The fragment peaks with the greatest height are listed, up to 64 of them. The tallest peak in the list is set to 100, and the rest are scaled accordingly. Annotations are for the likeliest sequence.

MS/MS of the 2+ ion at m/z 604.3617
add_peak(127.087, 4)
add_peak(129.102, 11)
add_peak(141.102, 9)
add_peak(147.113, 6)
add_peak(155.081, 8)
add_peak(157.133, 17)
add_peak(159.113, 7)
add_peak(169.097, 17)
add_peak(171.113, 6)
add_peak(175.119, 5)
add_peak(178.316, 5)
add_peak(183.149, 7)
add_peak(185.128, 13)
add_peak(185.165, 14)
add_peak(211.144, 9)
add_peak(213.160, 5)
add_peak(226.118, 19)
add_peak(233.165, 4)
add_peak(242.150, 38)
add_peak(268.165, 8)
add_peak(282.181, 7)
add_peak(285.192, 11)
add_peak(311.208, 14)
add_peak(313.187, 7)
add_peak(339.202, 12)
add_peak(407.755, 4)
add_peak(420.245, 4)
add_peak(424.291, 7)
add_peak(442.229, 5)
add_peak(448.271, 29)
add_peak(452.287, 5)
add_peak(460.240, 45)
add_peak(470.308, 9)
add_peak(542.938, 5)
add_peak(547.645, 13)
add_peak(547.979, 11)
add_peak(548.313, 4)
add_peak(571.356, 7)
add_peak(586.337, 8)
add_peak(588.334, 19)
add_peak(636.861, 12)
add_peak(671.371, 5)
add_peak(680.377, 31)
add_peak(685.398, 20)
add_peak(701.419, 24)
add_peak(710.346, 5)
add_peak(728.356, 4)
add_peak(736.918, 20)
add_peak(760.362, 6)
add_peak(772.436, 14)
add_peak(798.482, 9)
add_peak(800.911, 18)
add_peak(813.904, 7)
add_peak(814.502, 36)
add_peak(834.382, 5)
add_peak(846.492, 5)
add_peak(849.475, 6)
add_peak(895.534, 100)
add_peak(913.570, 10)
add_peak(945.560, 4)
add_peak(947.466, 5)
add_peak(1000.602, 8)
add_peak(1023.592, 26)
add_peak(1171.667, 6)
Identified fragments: {"y1 +R": 175.119, "y4 +PVV": 470.308, "y5 +T": 571.356, "y6 +N": 685.398, "y7 +L": 798.482, "y8 +P": 895.534, "y8++": 448.271, "y10 +GA": 1023.592, "b2 +AL": 185.128, "b3 +G": 242.150, "b4 +A": 313.187, "a2": 157.133, "a4": 285.192, "internal GAP": 226.118, "internal APL": 282.181}
Peptide matches:
#1 ALGAPLNTPVVR [0.99]
Mass error: +0.3 ppm | Intensity explained: 38% | Bond coverage: 8 of 11 | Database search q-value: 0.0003 | Measured neutral mass: 1206.709 Da | Residues the ladder does not order: A1-L2, P9-V11
Further peaks fit a co-eluting peptide: LGPALSTGNSVILKPSEK/3 at m/z 604.35, with y1 147.113, b2 171.113, b3 268.165, b4 339.202, b5 452.287, y4 460.240, y5 588.334, y6 701.419, y7 814.502, y8 913.570, y9 1000.602, y11 1171.667

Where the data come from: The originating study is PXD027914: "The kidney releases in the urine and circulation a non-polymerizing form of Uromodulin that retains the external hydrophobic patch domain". Recorded for this sample: organism: Homo sapiens; method: Orbitrap Fusion Lumos, trypsin digest, EThcD. Peptides were generated by digestion with trypsin. Fragment ions were generated by HCD.